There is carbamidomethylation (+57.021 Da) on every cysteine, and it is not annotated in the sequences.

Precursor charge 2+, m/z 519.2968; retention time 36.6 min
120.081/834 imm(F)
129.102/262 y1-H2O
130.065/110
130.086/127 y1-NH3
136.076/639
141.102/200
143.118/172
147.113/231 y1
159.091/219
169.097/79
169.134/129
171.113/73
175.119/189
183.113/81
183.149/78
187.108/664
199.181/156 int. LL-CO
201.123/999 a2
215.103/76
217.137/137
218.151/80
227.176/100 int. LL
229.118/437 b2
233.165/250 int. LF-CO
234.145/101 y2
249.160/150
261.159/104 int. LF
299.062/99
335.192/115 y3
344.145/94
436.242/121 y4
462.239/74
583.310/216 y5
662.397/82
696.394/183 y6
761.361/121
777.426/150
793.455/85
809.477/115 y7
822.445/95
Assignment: DLLLFTTSK
Match confidence: 0.99
Precursor error: -1.4 ppm
Cleavages seen: 7 of 8
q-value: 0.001
Precursor neutral mass: 1036.579 Da
Residues the ladder does not order: D1-L2

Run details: Proteolysis: trypsin. The fragmentation method was HCD, and the measurements were made on Q Exactive HF.